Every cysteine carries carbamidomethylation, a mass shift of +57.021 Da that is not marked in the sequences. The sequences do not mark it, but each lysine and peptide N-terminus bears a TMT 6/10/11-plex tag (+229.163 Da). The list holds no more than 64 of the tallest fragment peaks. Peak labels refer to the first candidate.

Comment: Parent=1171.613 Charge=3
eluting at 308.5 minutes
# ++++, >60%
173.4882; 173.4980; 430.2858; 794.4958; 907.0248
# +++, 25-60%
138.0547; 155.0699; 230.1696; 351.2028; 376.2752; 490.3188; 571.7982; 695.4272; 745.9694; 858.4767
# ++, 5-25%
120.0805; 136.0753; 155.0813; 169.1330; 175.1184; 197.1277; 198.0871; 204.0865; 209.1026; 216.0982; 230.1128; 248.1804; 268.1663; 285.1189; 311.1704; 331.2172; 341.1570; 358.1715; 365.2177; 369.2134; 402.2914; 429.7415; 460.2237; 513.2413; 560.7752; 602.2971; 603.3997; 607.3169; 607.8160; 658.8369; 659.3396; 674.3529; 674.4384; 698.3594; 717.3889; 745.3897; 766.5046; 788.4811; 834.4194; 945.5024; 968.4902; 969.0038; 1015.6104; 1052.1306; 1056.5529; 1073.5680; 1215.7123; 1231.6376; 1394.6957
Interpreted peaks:
430.2858	b2
230.1696	tag ion
858.4767	b6
745.3897	b5
674.3529	b4
945.5024	b7
341.1570	y3
136.0753	imm(Y)
513.2413	y5
402.2914	a2
1394.6957	b11
1231.6376	b10
358.1715	internal-TQQ
1073.5680	b8
198.0871	y4-NH3++
Putative peptide: SLEDALSQSAYITQQAIVAQNAAVQAVTAHAN
Reliability: highly likely
Elemental formula: C148[13C]4H247N42[15N]O52
Peptide ends: one end was not made by the enzyme

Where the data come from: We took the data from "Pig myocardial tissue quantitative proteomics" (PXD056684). organism=Sus scrofa domesticus. The sample: strain: Large White; material: myocardial tissue. The peptides come from proteins digested with trypsin. These are HCD spectra acquired on Orbitrap Fusion.